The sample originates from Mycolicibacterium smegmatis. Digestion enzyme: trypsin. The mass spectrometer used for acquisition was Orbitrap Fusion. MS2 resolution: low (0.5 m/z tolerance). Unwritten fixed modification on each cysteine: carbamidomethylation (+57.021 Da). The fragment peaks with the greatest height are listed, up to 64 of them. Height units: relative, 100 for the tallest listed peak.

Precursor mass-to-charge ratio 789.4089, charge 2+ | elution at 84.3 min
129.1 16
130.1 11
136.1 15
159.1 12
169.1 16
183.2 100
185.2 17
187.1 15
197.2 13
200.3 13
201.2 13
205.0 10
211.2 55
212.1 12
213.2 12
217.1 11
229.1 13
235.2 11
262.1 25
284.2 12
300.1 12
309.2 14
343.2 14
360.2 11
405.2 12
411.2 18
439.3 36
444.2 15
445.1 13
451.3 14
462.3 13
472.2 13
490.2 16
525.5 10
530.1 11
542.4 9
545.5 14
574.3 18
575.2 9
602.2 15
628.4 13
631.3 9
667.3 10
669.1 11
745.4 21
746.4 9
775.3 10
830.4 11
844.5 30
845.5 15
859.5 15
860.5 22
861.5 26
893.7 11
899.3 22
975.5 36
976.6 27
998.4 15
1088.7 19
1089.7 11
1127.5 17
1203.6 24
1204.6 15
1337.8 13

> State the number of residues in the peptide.
Length: 15 residues.

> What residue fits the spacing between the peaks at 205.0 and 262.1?
A residue mass of 57.0, that of glycine (G), matches the observed gap of 57.1.

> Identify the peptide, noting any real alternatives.
FGGLDIMVNNAGITR
Reliability: confident, 99%
Other candidates: none

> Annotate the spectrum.
b2-H2O at 187.1; b2 at 205.0; b3 at 262.1; a5 at 462.3; b5-H2O at 472.2; b5 at 490.2; y6 at 631.3; y7 at 745.4; y7 iso1 at 746.4; y8 at 844.5; y8 iso1 at 845.5; y9 at 975.5; y9 iso1 at 976.6; y10 at 1088.7; y10 iso1 at 1089.7; y11 at 1203.6; y11 iso1 at 1204.6